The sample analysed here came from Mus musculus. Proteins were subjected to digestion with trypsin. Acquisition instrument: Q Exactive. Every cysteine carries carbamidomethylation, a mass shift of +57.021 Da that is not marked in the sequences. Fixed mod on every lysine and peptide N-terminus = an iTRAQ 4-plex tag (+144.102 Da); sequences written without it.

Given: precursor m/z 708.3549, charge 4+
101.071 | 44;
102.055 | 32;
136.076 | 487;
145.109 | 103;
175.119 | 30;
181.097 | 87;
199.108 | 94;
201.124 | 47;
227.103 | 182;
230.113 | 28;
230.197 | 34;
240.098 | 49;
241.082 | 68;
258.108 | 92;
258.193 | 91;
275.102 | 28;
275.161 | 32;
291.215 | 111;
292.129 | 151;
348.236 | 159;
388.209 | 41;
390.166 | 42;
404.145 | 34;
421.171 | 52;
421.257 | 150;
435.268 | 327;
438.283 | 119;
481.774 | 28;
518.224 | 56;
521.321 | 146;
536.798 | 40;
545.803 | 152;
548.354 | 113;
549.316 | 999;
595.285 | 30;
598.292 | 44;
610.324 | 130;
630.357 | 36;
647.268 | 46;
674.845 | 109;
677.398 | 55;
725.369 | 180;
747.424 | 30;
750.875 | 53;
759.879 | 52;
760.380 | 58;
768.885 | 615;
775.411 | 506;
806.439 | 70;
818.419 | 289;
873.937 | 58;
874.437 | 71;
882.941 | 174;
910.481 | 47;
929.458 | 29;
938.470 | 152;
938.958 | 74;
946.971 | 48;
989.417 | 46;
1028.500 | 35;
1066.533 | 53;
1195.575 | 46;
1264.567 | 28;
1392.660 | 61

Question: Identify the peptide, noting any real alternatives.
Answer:
  LYQPEYQEVSTEEQREEISGK	high, 99%

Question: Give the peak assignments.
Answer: 101.071 -> imm(Q); 102.055 -> imm(E); 136.076 -> imm(Y); 145.109 -> whole tag; 199.108 -> PE-CO internal; 201.124 -> IS internal; 227.103 -> PE internal; 230.113 -> QE-CO internal; 230.197 -> a1; 240.098 -> QE-H2O internal; 258.108 -> QE internal; 258.193 -> b1; 291.215 -> y1; 292.129 -> YQ internal; 348.236 -> y2; 390.166 -> PEY internal; 421.171 -> EYQ internal; 421.257 -> b2; 435.268 -> y3; 481.774 -> y7^2+; 518.224 -> YQPE internal; 521.321 -> a3; 536.798 -> y8-H2O^2+; 545.803 -> y8^2+; 548.354 -> y4; 549.316 -> b3; 610.324 -> y9^2+; 647.268 -> PEYQE internal; 674.845 -> y10^2+; 677.398 -> y5; 725.369 -> y11^2+; 759.879 -> y12-H2O^2+; 760.380 -> y12-H2O^2+ isotope; 768.885 -> y12^2+; 775.411 -> b5; 806.439 -> y6; 818.419 -> y13^2+; 873.937 -> y14-H2O^2+; 874.437 -> y14-H2O^2+ isotope; 882.941 -> y14^2+; 910.481 -> a6; 938.470 -> b6; 946.971 -> y15^2+; 1028.500 -> y16^2+; 1066.533 -> b7; 1195.575 -> b8